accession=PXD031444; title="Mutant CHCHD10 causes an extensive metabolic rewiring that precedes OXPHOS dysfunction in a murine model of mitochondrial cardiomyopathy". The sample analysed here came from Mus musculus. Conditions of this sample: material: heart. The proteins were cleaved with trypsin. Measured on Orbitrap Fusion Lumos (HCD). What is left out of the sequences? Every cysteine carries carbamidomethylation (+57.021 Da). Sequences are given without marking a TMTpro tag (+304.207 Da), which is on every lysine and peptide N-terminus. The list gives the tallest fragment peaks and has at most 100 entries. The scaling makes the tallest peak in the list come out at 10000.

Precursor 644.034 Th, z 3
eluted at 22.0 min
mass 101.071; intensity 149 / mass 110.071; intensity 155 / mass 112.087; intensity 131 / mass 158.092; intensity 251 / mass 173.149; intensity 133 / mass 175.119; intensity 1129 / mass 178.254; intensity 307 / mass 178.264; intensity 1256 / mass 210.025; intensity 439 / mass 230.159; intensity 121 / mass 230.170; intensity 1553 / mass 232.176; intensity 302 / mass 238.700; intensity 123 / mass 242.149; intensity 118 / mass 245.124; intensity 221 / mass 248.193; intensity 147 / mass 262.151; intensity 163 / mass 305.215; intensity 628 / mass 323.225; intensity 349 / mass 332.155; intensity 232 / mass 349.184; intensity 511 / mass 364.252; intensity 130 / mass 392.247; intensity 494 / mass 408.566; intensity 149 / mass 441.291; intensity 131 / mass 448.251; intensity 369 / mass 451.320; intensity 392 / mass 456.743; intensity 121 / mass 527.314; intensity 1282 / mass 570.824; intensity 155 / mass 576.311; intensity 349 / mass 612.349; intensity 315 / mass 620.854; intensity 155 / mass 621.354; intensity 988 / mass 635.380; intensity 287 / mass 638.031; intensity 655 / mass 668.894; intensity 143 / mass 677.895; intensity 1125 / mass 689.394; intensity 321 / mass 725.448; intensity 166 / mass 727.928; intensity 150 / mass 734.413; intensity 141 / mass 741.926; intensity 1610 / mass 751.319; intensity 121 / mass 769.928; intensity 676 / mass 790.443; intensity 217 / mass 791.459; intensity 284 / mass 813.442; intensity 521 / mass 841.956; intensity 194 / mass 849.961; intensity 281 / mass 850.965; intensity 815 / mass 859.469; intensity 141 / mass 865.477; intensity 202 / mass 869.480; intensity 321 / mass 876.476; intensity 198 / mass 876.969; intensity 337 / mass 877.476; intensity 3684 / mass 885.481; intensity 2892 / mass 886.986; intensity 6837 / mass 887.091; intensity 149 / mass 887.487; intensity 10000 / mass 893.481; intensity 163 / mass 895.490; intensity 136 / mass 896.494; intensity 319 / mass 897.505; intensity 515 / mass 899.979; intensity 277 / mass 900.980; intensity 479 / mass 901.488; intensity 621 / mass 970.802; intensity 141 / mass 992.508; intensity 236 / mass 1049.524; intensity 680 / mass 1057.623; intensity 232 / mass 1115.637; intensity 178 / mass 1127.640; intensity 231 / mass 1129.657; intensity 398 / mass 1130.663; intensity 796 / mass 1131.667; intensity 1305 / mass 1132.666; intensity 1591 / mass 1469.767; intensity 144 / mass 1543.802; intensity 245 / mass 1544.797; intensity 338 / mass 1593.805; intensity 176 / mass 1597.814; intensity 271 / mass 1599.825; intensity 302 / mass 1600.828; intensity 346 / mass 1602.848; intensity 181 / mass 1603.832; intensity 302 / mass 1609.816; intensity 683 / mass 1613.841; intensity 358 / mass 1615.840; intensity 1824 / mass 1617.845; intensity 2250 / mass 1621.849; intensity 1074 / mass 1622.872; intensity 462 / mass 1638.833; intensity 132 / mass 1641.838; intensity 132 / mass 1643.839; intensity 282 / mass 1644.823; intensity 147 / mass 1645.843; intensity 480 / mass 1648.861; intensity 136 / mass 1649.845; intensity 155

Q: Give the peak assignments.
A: [(175.12, "y1"), (262.15, "y2"), (349.18, "y3"), (448.25, "y4"), (576.31, "y5"), (689.39, "y6"), (790.44, "y7"), (877.48, "y8"), (992.51, "y9"), (1049.52, "y10"), (769.93, "y12(2+)"), (392.25, "b1"), (441.29, "b3(2+)"), (527.31, "b5(2+)"), (570.82, "b6(2+)"), (621.35, "b7(2+)"), (677.90, "b8(2+)"), (741.93, "b9(2+)"), (791.46, "b10(2+)"), (158.09, "y1-NH3"), (245.12, "y2-NH3"), (332.16, "y3-NH3"), (859.47, "y8-H2O"), (612.35, "b7-H2O(2+)"), (668.89, "b8-H2O(2+)"), (869.48, "b12-H2O(2+)"), (364.25, "a1"), (638.03, "parent-H2O(3+)"), (101.07, "imm. Q"), (112.09, "imm. R-NH3"), (305.22, "whole tag")]

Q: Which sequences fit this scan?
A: SGKGDSTLQVSSR 0.99

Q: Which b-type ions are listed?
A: b1, b3, b5, b6, b7, b8, b9 and b10.

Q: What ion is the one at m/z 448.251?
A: The ion y4 accounts for m/z 448.251: the last 4 residues (VSSR), charge 1+.

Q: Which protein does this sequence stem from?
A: Protein LYRIC (Mtdh, Q80WJ7), residues 261 to 273.

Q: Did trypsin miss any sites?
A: missed=1; after K3.